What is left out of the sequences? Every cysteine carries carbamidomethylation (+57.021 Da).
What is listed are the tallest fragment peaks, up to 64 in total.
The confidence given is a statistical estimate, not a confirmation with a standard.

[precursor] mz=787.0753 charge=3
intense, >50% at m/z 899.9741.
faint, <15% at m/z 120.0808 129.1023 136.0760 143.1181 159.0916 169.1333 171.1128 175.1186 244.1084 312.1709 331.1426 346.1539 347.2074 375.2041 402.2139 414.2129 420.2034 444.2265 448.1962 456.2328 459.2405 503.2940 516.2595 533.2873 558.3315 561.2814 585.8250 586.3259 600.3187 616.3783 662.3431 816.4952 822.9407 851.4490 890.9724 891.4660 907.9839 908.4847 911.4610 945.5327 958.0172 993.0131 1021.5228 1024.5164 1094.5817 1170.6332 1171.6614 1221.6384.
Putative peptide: LGFGWPGGGGSAAEERAVLVVSSR [probable]
Modified residues: none; Chemical formula: C104H163N31O32; Calculated monoisotopic mass: 2358.2080 Da; Error: -1.7 ppm; Explained intensity: 72%; Order not fixed by the main ion series: L1-G2, G8-E14, E15-S23
Peak identities: {"y1": 175.1186, "y10 2+": 558.3315, "y17 2+": 822.9407, "y18 2+": 851.4490, "y19 2+": 899.9741, "y20 2+": 993.0131, "y21 2+": 1021.5228, "b2": 171.1128, "b4": 375.2041, "b5": 561.2814, "y19-H2O 2+": 890.9724, "y19-NH3 2+": 891.4660, "a2": 143.1181, "a4": 347.2074, "a5": 533.2873, "int(GW)": 244.1084, "int(GFGW)": 448.1962, "immonium F": 120.0808, "immonium W": 159.0916}

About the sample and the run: Conditions of this sample: run type: standard. Fragmentation: HCD. No biological sample was used; the peptides were synthesised.